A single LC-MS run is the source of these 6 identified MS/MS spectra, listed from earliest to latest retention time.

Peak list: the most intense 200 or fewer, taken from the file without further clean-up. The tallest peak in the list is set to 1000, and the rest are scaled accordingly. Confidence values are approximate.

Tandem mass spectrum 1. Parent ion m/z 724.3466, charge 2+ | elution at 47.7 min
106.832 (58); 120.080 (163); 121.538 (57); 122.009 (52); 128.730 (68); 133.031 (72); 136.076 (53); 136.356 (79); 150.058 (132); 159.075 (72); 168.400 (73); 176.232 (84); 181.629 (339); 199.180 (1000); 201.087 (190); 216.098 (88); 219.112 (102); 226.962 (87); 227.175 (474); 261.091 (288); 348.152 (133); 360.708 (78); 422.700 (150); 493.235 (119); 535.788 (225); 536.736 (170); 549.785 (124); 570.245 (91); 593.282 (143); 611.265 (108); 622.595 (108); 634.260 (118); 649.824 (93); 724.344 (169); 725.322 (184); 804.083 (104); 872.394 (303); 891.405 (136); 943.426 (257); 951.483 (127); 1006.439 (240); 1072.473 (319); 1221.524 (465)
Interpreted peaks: a2 at 199.180, b2 at 227.175, y10 at 1221.524, y2-H2O at 261.091, y8 at 1006.439, int AE at 201.087, p^2+ at 724.344, immonium F at 120.080, y7 at 891.405, y1 at 150.058, b8 at 951.483, b9^2+ at 549.785, y5 at 634.260, y10^2+ at 611.265, int FA at 219.112, b11^2+ at 649.824, int SQ at 216.098
Top hit: ILSQDKEHFAEM
Match probability: 99%
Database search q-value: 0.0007
Species: Arabidopsis thaliana

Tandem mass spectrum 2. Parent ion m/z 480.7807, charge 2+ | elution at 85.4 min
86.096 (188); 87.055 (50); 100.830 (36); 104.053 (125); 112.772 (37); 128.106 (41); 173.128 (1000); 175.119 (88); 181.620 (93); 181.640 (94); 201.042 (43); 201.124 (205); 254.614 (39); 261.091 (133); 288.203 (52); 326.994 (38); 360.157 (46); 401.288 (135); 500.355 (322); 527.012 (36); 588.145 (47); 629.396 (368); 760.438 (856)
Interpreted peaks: a2 at 173.128, y6 at 760.438, y5 at 629.396, y4 at 500.355, b2 at 201.124, immonium L/I at 86.096, y3 at 401.288, int ME at 261.091, immonium M at 104.053, y1 at 175.119, y2 at 288.203, int MEV at 360.157
Top hit: SIMEVLIR
Match probability: 99%
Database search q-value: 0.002

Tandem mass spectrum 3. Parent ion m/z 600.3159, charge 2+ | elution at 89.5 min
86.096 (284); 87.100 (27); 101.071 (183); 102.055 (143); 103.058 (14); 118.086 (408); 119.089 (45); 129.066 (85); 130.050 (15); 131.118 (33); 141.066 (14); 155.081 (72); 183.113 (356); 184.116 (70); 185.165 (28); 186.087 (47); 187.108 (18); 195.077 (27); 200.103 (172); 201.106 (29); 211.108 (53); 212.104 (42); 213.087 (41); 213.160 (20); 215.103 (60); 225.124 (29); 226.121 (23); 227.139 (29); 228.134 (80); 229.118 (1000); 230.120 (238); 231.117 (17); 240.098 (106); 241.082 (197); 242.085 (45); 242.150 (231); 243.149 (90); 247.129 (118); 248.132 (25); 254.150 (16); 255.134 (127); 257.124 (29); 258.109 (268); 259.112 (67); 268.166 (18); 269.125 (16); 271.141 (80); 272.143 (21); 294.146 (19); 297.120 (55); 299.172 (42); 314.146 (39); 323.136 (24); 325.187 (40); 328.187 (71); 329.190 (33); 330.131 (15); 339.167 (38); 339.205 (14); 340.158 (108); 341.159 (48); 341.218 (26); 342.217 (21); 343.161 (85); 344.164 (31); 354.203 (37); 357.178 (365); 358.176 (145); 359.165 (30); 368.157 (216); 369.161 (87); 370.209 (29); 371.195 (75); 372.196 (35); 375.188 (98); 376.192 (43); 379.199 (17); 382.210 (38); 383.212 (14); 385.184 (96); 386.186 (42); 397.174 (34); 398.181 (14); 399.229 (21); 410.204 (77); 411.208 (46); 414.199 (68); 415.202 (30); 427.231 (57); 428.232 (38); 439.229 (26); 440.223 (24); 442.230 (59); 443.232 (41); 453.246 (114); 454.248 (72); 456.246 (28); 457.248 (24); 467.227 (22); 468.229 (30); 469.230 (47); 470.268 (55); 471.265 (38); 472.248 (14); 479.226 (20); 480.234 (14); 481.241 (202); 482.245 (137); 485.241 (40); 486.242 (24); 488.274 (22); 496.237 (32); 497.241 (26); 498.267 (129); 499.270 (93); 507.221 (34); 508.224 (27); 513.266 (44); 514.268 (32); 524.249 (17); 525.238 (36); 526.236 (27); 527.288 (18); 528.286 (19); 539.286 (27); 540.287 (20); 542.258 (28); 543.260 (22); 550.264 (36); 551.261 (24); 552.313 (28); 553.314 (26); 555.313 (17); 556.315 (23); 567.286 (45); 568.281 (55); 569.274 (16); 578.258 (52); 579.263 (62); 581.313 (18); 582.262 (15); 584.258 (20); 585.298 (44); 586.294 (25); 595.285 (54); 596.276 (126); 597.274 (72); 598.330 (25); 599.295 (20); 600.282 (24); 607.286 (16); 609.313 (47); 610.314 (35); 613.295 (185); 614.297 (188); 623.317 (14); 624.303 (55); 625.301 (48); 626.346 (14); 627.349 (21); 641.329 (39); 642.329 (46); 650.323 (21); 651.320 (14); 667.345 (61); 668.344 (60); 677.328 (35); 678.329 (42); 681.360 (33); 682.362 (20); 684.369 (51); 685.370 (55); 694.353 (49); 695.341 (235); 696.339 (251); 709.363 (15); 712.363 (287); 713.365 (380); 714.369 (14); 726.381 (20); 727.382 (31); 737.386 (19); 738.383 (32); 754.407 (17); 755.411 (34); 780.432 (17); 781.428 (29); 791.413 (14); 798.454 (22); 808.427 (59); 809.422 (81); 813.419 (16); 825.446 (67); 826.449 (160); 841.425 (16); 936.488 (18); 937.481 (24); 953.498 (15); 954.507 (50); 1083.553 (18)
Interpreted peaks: y2-H2O at 229.118, y1 at 118.086, y3-H2O at 357.178, b8 at 712.363, immonium L/I at 86.096, int QE at 258.109, y2-H2O M+1 at 230.120, b8-NH3 at 695.341, int IQ at 242.150, b5-NH3 at 368.157, b6-NH3 at 481.241, b7 at 613.295, a2 at 101.071, b3 at 200.103, immonium E at 102.055, b6-NH3 M+1 at 482.245, b6 at 498.267, y2 at 247.129, int QE-H2O at 240.098, y3 at 375.188, b5 at 385.184, b5-NH3 M+1 at 369.161, int NLD at 343.161, b2 at 129.066, int NL at 228.134, b4 at 271.141, int IQE at 371.195, int LDV at 328.187, int ANLD at 414.199, int QE M+1 at 259.112, b9 at 825.446, int DV at 215.103, b9-NH3 at 808.427, int NLDV at 442.230, b7-H2O at 595.285, a8 at 684.369, b8-H2O at 694.353, int AN at 186.087, y1 M+1 at 119.089, a7 at 585.298, y3 M+1 at 376.192, int ANL at 299.172, b5 M+1 at 386.186, int GAAN at 314.146, int IQE M+1 at 372.196, int LDV M+1 at 329.190, int NLD M+1 at 344.164, int ANLD M+1 at 415.202, int AANL at 370.209, int AAN at 257.124, b3 M+1 at 201.106, int VI-CO at 185.165, int DVIQ at 456.246, immonium L/I M+1 at 87.100, int VIQ at 341.218, y2 M+1 at 248.132, y4 at 488.274, b4 M+1 at 272.143, int VI at 213.160, int DV-CO at 187.108, b10-NH3 at 936.488, b10 at 953.498, immonium E M+1 at 103.058
Top hit: AGAANLDVIQEV
Match probability: 99%
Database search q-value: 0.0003

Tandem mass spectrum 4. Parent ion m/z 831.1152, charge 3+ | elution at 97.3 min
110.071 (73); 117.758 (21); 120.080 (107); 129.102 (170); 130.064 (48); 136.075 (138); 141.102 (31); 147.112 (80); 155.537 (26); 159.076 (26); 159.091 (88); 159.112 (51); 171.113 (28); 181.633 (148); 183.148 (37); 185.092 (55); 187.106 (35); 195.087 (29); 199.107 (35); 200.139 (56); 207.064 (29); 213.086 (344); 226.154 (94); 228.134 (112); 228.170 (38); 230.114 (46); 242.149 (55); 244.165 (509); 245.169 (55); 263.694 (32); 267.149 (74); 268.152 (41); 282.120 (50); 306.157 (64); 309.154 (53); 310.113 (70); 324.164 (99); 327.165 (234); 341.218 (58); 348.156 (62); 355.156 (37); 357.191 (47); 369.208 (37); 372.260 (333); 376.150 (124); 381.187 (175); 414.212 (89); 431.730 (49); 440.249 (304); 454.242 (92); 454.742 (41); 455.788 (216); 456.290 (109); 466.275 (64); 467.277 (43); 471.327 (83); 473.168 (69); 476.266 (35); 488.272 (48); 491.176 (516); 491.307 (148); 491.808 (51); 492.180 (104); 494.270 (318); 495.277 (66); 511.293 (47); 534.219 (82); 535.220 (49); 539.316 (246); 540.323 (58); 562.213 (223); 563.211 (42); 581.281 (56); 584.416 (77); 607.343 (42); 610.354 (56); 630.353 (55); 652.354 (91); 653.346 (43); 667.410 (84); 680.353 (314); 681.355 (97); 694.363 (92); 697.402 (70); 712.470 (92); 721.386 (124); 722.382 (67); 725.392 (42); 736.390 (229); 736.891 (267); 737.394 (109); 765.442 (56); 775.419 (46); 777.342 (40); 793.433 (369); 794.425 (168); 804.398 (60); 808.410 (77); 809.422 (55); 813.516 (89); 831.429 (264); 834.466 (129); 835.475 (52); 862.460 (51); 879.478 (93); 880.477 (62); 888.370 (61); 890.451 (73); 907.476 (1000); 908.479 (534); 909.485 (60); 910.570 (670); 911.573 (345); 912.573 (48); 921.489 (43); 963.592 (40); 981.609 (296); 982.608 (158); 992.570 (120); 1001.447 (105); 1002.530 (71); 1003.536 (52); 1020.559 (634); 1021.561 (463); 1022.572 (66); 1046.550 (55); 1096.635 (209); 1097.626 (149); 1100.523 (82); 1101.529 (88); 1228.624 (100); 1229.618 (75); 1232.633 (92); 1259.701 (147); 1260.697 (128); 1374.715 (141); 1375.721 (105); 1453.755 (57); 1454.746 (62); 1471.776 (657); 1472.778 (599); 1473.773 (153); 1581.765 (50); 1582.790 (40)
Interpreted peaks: b8 at 907.476, y8 at 910.570, y13 at 1471.776, b9 at 1020.559, y13 M+1 at 1472.778, b8 M+1 at 908.479, int PDYD at 491.176, y2 at 244.165, b9 M+1 at 1021.561, b7 at 793.433, y8 M+1 at 911.573, int PD at 213.086, y3 at 372.260, b5 at 494.270, b6 at 680.353, int PTQL at 440.249, y9 at 981.609, y13^2+ M+1 at 736.891, int PTQLV at 539.316, int PTQ at 327.165, y13^2+ at 736.390, int PDYDA at 562.213, y8^2+ at 455.788, y10 at 1096.635, b4 at 381.187, y1-H2O at 129.102, y9 M+1 at 982.608, y13 M+2 at 1473.773, y9^2+ at 491.307, y11 at 1259.701, y12 at 1374.715, immonium Y at 136.075, y11 M+1 at 1260.697, int PDY at 376.150, a9 at 992.570, int LN at 228.134, y8^2+ M+1 at 456.290, y13^2+ M+2 at 737.394, y12 M+1 at 1375.721, int PDYD M+1 at 492.180, b3 at 324.164, b6 M+1 at 681.355, y2-H2O at 226.154, a8 at 879.478, b8^2+ at 454.242, b11 at 1232.633, y6 at 712.470, a6 at 652.354, int WLN at 414.212, y7 at 813.516, immonium W at 159.091, int PTQLVK at 667.410, y4 at 471.327, y1 at 147.112, y5 at 584.416, immonium H at 110.071, b5 M+1 at 495.277, b9 M+2 at 1022.572, a5 at 466.275, b3-H2O at 306.157, y13-NH3 at 1454.746, a8 M+1 at 880.477, b8 M+2 at 909.485, int LNI at 341.218, int PTQLV M+1 at 540.323, y13-H2O at 1453.755, int LN-CO at 200.139, a7 at 765.442, int PD-CO at 185.092, int QL at 242.149, y2 M+1 at 245.169, y11^2+ at 630.353, int PTQ-H2O at 309.154, y9^2+ M+1 at 491.808, a2 at 159.112, int SHG at 282.120, b14 at 1581.765, y8 M+2 at 912.573, int GLW at 357.191, b7-H2O at 775.419, int TQ at 230.114, a5 M+1 at 467.277, int PDYDA M+1 at 563.211, b8^2+ M+1 at 454.742, y9-H2O at 963.592, int VK at 228.170, int PT at 199.107, b2 at 187.106, int HG at 195.087, int GL at 171.113
Top hit: VSHGLWLNIPDYDAPTQLVKPK
Match probability: 99%
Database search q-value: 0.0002

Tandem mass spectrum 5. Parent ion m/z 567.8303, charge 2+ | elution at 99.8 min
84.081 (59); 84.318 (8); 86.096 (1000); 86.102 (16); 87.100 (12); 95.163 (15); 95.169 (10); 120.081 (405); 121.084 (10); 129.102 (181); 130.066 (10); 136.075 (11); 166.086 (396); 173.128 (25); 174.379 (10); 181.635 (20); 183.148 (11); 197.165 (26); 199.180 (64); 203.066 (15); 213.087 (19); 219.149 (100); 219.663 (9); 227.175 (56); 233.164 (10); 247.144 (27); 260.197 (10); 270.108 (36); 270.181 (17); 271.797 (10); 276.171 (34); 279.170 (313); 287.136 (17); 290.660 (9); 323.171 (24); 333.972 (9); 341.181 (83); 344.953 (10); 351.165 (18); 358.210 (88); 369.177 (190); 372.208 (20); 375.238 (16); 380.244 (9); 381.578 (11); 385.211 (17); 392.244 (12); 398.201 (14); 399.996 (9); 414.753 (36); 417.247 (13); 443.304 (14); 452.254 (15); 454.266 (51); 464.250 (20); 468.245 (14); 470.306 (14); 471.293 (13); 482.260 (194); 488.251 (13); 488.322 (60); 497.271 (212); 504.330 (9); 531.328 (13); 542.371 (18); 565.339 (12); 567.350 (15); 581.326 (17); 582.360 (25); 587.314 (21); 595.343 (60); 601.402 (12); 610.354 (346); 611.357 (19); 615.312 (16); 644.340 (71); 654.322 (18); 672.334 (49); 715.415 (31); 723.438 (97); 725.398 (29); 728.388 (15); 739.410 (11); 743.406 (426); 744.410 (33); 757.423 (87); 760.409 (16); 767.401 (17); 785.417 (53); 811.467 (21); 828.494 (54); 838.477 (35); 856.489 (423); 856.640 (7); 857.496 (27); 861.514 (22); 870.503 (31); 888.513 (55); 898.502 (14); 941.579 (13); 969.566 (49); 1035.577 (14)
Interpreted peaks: immonium L/I at 86.096, b7 at 743.406, b8 at 856.489, immonium F at 120.081, y1 at 166.086, y2 at 279.170, int PDGVI at 482.260, int PDGV at 369.177, a2 at 219.149, b3-NH3 at 358.210, int KPD at 341.181, b6 at 644.340, int IL-CO at 199.180, int PDGVIL at 595.343, immonium K-NH3 at 84.081, int IL at 227.175, y8 at 888.513, a8 at 828.494, b9 at 969.566, int PDG at 270.108, b8-H2O at 838.477, int FK at 276.171, b7 M+1 at 744.410, a7 at 715.415, y8-H2O at 870.503, b7-H2O at 725.398, b2 at 247.144, b8 M+1 at 857.496, b5 at 587.314, b7^2+ at 372.208, int PD at 213.087, int GVI at 270.181, b3 at 375.238, y7 at 760.409, int KPDG at 398.201, y9 at 1035.577, a9 at 941.579, int FKPD at 488.251, immonium L/I M+1 at 87.100, immonium F M+1 at 121.084
Top hit: VFKPDGVILF
Match probability: 99%
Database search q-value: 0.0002

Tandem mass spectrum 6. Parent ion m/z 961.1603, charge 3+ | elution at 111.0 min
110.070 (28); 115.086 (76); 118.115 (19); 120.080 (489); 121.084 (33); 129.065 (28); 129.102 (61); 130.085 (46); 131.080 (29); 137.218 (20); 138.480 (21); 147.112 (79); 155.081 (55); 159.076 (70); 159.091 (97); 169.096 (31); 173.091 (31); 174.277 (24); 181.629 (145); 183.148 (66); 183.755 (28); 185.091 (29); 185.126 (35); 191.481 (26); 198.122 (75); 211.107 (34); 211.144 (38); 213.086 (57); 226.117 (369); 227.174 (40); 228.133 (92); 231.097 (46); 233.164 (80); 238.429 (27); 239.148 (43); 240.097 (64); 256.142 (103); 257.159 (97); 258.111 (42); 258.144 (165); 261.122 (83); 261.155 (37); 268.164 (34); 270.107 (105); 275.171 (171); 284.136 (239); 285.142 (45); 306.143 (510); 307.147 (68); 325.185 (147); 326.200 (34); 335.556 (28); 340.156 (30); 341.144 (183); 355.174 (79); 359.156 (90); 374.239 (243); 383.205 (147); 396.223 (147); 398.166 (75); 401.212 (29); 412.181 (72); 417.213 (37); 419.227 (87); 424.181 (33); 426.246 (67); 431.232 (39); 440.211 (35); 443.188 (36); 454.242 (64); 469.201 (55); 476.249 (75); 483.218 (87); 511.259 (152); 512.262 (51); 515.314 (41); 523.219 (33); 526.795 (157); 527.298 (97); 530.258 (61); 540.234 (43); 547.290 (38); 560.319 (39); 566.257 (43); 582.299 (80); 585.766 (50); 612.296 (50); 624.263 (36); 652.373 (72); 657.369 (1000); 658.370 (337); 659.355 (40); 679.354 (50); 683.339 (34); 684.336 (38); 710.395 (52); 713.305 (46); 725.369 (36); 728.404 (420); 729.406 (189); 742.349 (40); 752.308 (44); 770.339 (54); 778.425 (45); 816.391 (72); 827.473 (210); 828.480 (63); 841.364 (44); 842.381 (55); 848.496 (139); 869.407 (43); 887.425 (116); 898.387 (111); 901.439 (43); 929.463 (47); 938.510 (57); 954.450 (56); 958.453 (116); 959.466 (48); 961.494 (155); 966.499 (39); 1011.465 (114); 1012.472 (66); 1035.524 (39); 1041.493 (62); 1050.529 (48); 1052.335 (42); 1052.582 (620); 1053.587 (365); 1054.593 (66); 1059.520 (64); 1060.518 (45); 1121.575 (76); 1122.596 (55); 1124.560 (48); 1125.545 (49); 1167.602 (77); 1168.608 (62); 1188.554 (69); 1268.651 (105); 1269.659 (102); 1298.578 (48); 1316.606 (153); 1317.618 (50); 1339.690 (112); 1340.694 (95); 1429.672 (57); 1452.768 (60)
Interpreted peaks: y5 at 657.369, y9 at 1052.582, b3 at 306.143, immonium F at 120.080, y6 at 728.404, int PQ at 226.117, y9 M+1 at 1053.587, y5 M+1 at 658.370, y3 at 374.239, int PW at 284.136, y7 at 827.473, y6 M+1 at 729.406, int PDQ at 341.144, y2 at 275.171, y2-NH3 at 258.144, y9^2+ at 526.795, b13 at 1316.606, int PWV at 383.205, int PQVA at 396.223, int PQV at 325.185, b9 at 887.425, b10 at 958.453, y12 at 1339.690, y11 at 1268.651, int GPD at 270.107, int PW-CO at 256.142, y11 M+1 at 1269.659, y2-H2O at 257.159, immonium W at 159.091, y9^2+ M+1 at 527.298, y12 M+1 at 1340.694, int QV at 228.133, int TEQ at 359.156, b4 at 419.227, int PDQAA at 483.218, int APW at 355.174, y1 at 147.112, y10 at 1167.602, int PQ-CO at 198.122, b5 at 476.249, int GPDQ at 398.166, int PDQA at 412.181, b8 at 816.391, b2 at 159.076, b12 at 1188.554, b3 M+1 at 307.147, y9 M+2 at 1054.593, int VAPW at 454.242, b11 at 1059.520, y7 M+1 at 828.480, b11-H2O at 1041.493, y10 M+1 at 1168.608, y1-H2O at 129.102, y13 at 1452.768, y8-NH3 at 938.510, int PD at 213.086, b14 at 1429.672, int GP at 155.081, b13 M+1 at 1317.618, int PQVAPW at 679.354, b13-H2O at 1298.578, int TE at 231.097, y1-NH3 at 130.085, int PW M+1 at 285.142, b11 M+1 at 1060.518, b9-H2O at 869.407, int LL at 227.174, y4 at 560.319, int DPQV at 440.211, int LA at 185.126, int LGP at 268.164, immonium F M+1 at 121.084, int AP at 169.096, int AT at 173.091, b4-H2O at 401.212, a2 at 131.080, int PD-CO at 185.091
Top hit: SAFLGPDQAATEQLLATDPQVAPWVQK
Match probability: 99%
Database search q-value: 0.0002

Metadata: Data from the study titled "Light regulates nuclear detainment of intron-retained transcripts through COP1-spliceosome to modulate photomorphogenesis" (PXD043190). Sample source (organism): Arabidopsis thaliana. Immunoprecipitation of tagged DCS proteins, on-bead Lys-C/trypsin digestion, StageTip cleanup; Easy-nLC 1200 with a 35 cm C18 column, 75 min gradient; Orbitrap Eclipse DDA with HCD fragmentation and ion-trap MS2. The sample: genotype: DCS2 overexpression (YFP tag); treatment: immunoprecipitation bait DCS2 (YFP tag). Digestion protease: trypsin. Fragmentation by HCD.